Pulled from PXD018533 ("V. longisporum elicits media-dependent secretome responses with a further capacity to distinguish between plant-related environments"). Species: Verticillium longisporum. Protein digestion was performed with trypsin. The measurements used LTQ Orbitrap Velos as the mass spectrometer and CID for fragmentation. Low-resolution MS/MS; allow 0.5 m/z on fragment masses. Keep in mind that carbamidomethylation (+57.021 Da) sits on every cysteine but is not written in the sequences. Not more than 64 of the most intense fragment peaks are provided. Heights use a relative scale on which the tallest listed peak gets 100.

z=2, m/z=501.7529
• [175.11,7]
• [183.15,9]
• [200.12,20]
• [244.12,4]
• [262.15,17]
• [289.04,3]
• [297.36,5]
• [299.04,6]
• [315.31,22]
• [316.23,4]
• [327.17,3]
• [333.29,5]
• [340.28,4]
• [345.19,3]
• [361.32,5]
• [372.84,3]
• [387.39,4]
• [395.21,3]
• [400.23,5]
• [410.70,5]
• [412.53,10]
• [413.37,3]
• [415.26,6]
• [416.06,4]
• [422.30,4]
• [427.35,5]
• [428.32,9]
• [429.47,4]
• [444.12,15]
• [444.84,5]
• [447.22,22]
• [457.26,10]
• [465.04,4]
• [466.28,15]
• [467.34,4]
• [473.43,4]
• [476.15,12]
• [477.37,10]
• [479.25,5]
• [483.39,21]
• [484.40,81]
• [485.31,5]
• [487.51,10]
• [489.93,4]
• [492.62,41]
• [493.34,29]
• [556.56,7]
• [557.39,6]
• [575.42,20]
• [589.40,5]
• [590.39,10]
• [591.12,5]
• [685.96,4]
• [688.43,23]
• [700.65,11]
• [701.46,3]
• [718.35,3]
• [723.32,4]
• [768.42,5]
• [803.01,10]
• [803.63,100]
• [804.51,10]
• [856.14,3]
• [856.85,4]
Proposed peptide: AQDIQGGWK - confident
Molecular formula: C44H67N13O14 | Error: -1.8 ppm | Explained intensity: 41% | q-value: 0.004 | Measured neutral mass: 1001.491 Da | Residues the ladder does not order: W8-K9
Peak annotations: b2-NH3 = 183.15 | b2 = 200.12 | b3 or y2-H2O = 315.31 | y2 = 333.29 | b4 = 428.32 | y4 = 447.22 | y8^2 = 466.28 | p-H2O^2 = 492.62 | y5 = 575.42 | y6 = 688.43 | y7 = 803.63 | y7 M+1 = 804.51